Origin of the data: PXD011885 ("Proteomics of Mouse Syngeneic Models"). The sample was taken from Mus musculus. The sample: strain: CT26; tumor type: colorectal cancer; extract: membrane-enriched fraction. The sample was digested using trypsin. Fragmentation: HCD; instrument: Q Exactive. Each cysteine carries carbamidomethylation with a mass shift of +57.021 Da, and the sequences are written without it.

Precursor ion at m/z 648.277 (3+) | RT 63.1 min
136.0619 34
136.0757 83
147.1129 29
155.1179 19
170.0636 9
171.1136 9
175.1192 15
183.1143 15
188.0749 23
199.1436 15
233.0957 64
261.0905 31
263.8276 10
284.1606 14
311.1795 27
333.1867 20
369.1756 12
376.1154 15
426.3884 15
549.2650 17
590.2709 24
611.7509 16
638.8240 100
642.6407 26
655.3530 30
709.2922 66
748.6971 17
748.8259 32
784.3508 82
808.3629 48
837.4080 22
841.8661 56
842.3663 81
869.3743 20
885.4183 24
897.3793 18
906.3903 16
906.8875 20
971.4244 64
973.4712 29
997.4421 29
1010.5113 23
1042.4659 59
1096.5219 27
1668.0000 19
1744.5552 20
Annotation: 175.12 (y1) | 333.19 (y3) | 549.27 (y5) | 709.29 (y6) | 808.36 (y7) | 971.42 (y8) | 1042.47 (y9) | 590.27 (y10^2+) | 748.83 (y13^2+) | 784.35 (y14^2+) | 841.87 (y15^2+) | 906.39 (y16^2+) | 261.09 (b2) | 376.12 (b3) | 897.38 (y16-H2O^2+) | 233.10 (a2) | 136.08 (Imm-Y) | 842.37 (y15^2+ isotope) | 906.89 (y16^2+ isotope)
Putative peptide: MEDAGPYHAYVCSEASR
Estimated confidence: 0.99
Close rivals: nothing close
Formula: C81H119N23O29S2
Calculated mass: 1941.7985 Da
Explained intensity: 56%
Protein: T-lymphocyte surface antigen Ly-9 (Ly9, Q01965)
Taxon: Mus musculus
Residues the ladder does not order: G5-Y7, S13-E14, A15-S16